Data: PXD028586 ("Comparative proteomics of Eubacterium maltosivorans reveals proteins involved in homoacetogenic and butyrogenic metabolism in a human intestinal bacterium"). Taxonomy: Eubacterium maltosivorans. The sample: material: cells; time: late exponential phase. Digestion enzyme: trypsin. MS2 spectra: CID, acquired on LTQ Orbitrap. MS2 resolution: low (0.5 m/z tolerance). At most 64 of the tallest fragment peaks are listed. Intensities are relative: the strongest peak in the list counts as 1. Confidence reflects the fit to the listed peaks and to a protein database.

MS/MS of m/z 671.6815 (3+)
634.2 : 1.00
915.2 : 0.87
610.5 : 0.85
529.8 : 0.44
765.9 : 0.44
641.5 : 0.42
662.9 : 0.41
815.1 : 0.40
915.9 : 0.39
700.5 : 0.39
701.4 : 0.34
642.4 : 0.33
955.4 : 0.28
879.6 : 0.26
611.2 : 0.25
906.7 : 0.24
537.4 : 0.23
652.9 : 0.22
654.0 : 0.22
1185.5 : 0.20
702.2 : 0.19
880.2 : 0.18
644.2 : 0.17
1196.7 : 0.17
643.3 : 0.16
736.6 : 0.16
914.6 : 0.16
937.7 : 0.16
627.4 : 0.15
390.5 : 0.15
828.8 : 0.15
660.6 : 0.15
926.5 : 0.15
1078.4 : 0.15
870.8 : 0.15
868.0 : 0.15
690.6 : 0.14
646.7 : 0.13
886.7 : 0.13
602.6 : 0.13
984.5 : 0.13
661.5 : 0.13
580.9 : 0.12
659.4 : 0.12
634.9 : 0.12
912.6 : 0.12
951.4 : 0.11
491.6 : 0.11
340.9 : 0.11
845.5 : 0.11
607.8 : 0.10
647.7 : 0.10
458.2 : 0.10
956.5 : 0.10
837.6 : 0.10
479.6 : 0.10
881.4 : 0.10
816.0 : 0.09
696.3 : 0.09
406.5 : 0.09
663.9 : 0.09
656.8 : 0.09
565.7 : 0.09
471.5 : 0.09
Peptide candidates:
#1 LAAEVKDLDTEQYFSKR [0.99]
Modifications: none | Theoretical neutral mass: 2012.0215 Da | Error: +0.6 ppm | Explained intensity: 38% | Cleavages seen: 9 of 16 | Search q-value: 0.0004 | From protein: 3-oxoacyl-[acyl-carrier-protein] synthase 2 (fabF, A0A4P9C408) | Protein positions: 48-64 | Residues whose order the peaks leave open: V5-D7, L8-D9, T10-E11, F14-R17
Peak assignments:
634.2 y16+++
915.2 y15++
610.5 y15+++
529.8 y8++
815.1 y13++
700.5 y5+
955.4 b9+
879.6 y14++
537.4 y4+
1185.5 b11+
644.2 y10++
956.5 b9+ 13C